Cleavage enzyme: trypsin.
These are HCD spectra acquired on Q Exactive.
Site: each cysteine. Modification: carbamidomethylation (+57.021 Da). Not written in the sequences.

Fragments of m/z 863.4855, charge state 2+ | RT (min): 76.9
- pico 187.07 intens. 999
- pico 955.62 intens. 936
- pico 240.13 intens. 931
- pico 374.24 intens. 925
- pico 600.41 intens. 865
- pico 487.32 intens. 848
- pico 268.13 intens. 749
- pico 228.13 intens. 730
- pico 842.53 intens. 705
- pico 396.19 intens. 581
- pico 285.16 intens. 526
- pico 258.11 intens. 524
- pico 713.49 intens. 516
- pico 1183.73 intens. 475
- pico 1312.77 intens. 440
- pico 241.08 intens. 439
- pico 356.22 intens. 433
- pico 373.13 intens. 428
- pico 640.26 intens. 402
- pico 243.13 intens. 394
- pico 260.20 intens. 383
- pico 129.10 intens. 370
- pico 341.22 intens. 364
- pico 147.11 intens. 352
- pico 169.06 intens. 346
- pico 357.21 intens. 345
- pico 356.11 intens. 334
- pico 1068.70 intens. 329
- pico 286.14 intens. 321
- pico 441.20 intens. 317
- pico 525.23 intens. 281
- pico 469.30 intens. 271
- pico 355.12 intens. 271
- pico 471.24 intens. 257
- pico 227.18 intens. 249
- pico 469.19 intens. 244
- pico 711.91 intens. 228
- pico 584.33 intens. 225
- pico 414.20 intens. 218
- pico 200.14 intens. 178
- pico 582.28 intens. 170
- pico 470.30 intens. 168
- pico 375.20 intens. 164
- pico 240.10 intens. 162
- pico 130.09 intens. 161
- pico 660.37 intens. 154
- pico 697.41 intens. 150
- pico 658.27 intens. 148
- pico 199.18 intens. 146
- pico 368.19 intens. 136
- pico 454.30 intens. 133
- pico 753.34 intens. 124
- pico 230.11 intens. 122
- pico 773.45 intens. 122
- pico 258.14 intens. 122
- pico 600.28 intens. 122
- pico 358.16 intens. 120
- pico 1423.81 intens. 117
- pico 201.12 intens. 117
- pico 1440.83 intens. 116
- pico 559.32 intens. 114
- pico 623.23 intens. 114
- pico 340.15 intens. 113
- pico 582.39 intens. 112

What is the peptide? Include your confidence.
EGVQEDILEILLNLK, 99%

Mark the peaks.
y1-H2O 129.10
y1-NH3 130.09
y1 147.11
b2-H2O 169.06
b2 187.07
internal IL-CO 199.18
internal VQ-CO 200.14
internal IL 227.18
internal VQ 228.13
internal QE-CO 230.11
internal QE-H2O 240.10
internal LE 243.13
internal QE 258.11
a3 258.14
y2 260.20
b3-H2O 268.13
internal GVQ 285.16
b3 286.14
internal EDI-H2O 340.15
internal LLN 341.22
internal QED-H2O 355.12
internal ILE 356.22
y3-NH3 357.21
internal EDI 358.16
internal QED 373.13
y3 374.24
b4-H2O 396.19
b4 414.20
internal ILLN 454.30
internal ILEI 469.30
y4-NH3 470.30
internal EDIL 471.24
y4 487.32
b5-H2O 525.23
y5 600.41
b6-H2O 640.26
b6 658.27
y12-H2O²⁺ 711.91
y6 713.49
b7-H2O 753.34
y7 842.53
y8 955.62
y9 1068.70
y10 1183.73
y11 1312.77
y12-NH3 1423.81
y12 1440.83